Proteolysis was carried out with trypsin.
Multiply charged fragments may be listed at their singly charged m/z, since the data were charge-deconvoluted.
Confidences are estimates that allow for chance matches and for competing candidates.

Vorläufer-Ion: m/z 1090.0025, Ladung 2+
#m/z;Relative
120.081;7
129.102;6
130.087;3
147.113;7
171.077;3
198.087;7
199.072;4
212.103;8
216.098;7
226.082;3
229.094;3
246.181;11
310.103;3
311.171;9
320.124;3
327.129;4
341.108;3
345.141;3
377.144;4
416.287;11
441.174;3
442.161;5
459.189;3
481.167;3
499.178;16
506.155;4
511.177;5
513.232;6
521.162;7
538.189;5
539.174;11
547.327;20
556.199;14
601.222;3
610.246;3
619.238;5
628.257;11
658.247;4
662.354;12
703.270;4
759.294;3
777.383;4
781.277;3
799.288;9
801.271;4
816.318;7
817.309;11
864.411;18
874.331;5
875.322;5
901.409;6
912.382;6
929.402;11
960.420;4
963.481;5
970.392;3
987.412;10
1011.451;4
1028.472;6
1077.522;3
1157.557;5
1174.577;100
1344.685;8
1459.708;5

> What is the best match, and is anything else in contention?
- QSENGGFDGIPNVSDDMGIVK (prob. 0.99)

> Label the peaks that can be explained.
{"y1": 147.113, "y2": 246.181, "y4": 416.287, "y5": 547.327, "y6": 662.354, "y7": 777.383, "y8": 864.411, "y9": 963.481, "y10": 1077.522, "y11": 1174.577, "y13": 1344.685, "y14": 1459.708, "b2": 216.098, "b3": 345.141, "y1-H2O": 129.102, "y1-NH3": 130.087, "y11-NH3": 1157.557, "b2-H2O": 198.087, "b2-NH3": 199.072, "b3-H2O": 327.129, "b4-H2O": 441.174, "b4-NH3": 442.161, "b5-NH3": 499.178, "b6-NH3": 556.199, "b7-NH3": 703.270, "b8-H2O": 817.309, "b9-H2O": 874.331, "b9-NH3": 875.322, "b10-H2O": 987.412, "int PN": 212.103, "int NGG": 229.094, "int PNV": 311.171, "int GFD": 320.124, "int GGFD": 377.144, "int PNVSD": 513.232, "int PNVSDD": 628.257, "immonium F": 120.081}

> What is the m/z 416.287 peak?
Ion: y4. m/z: 416.287. Corresponds to the last 4 residues (GIVK), charge 1+.